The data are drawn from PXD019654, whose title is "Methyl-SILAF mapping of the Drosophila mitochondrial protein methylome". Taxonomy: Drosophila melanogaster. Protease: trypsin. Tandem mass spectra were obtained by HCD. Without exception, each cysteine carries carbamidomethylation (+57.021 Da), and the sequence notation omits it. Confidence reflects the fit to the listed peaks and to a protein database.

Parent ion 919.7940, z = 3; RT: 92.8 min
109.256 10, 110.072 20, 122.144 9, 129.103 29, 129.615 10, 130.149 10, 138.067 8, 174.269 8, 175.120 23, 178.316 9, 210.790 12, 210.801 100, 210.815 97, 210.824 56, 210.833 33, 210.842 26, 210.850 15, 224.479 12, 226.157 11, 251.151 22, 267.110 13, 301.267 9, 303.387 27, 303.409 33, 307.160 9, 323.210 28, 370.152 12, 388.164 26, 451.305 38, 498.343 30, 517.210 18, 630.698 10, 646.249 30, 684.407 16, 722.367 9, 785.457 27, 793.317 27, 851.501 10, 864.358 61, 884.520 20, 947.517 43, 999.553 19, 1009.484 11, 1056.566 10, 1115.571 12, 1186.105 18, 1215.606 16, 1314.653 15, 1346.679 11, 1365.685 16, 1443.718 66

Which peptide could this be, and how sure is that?
#1 SYHEEFAPPKKPMTDDVTGEPLIR (prob. 0.99)

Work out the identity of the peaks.
  1443.72 y13
  864.36 b7
  947.52 y17^2+
  451.31 internal PPKK
  646.25 b5
  498.34 y4
  323.21 internal PPK
  785.46 y7
  793.32 b6
  388.16 b3
  175.12 y1
  884.52 y8
  110.07 Imm-H
  999.55 y9
  517.21 b4
  684.41 y6
  1314.65 b11
  267.11 internal HE
  370.15 b3-H2O
  226.16 internal PK
  1346.68 y12
  1056.57 y19^2+
  722.37 y13^2+

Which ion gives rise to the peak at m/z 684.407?
At m/z 684.407 the ion is y6, which denotes the last 6 residues (GEPLIR), charge 1+.

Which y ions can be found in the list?
y1, y4, y6, y7, y8, y9, y12, y13, y17 and y19.